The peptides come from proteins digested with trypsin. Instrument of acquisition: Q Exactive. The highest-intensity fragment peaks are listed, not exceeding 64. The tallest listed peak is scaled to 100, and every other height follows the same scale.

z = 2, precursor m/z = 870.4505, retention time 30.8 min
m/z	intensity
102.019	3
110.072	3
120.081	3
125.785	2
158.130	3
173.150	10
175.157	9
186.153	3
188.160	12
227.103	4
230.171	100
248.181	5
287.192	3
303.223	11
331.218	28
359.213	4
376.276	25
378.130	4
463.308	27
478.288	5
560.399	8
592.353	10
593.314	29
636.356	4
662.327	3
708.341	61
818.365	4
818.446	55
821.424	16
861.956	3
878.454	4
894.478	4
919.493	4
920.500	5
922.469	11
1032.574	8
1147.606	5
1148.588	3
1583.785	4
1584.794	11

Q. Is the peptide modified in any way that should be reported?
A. Yes. What should be reported: a TMT 6/10/11-plex tag on the N-terminus and a TMT 6/10/11-plex tag on K11.

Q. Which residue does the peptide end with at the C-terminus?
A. K = lysine.

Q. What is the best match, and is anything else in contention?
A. [TMT6plex]-TFDDLTPEESK[TMT6plex]
Probability correct: 0.90

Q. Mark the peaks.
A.
y1: 376.276
y2: 463.308
y3: 592.353
y5: 818.446
y6: 919.493
y7: 1032.574
y8: 1147.606
b1: 331.218
b2: 478.288
b3: 593.314
b4: 708.341
b5: 821.424
b6: 922.469
a1: 303.223
a6: 894.478
internal-PE: 227.103
internal-FDD: 378.130
imm. F: 120.081
whole tag: 230.171

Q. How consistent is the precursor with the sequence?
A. Theoretical m/z = 870.4588, thus error = -9.6 ppm.

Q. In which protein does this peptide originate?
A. Calumenin-A (calua, Q6IQP3), residues 60 to 70.